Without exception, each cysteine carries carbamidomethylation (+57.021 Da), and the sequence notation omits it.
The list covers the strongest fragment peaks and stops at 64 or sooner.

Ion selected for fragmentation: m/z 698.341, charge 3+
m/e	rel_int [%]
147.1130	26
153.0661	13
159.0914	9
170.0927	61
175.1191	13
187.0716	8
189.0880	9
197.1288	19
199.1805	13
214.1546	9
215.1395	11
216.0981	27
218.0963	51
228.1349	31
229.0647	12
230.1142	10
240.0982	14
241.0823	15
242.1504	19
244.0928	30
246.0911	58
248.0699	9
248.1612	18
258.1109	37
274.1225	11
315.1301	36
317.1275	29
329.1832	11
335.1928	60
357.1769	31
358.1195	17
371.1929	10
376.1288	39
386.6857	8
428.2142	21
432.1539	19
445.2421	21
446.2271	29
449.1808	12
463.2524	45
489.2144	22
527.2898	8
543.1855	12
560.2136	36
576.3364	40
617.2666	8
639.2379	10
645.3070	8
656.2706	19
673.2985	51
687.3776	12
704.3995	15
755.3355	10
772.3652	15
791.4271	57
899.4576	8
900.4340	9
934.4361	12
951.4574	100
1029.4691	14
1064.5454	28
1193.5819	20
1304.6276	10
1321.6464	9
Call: NMADQIVQEICSQIQSTK
P(correct): 99%
Theoretical neutral mass: 2091.9929 Da; Explained intensity: 85%; Bonds covered: 16 of 17; Organism: Felis catus; Precursor neutral mass: 2092.001 Da; Residues whose order the peaks leave open: N1-M2
Peak identities:
y1 147.1130
int. AD 187.0716
int. ST 189.0880
int. QI-CO 214.1546
int. SQ 216.0981
a2 218.0963
int. VQ 228.1349
b2-NH3 229.0647
int. QE-CO 230.1142
int. QE-H2O 240.0982
int. QI 242.1504
int. DQ 244.0928
b2 246.0911
int. CS 248.0699
y2 248.1612
int. QE 258.1109
int. IC 274.1225
int. ADQ 315.1301
b3 317.1275
int. SQI 329.1832
y3 335.1928
int. DQI 357.1769
int. CSQ-H2O 358.1195
int. QEI 371.1929
int. CSQ 376.1288
int. ADQI 428.2142
b4 432.1539
y4-H2O 445.2421
y4-NH3 446.2271
y4 463.2524
int. ICSQ 489.2144
b5-NH3 543.1855
b5 560.2136
y5 576.3364
a6 645.3070
b6-NH3 656.2706
b6 673.2985
y6 704.3995
b7-NH3 755.3355
b7 772.3652
y7 791.4271
b8 900.4340
y8-NH3 934.4361
y8 951.4574
b9 1029.4691
y9 1064.5454
y10 1193.5819
y11-NH3 1304.6276
y11 1321.6464

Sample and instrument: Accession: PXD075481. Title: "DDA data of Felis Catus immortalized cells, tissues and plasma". The material is from Felis catus. Experimental condition: material: brain tissue; health: healthy. The digestion used trypsin. Instrument and fragmentation method: Q Exactive HF, HCD.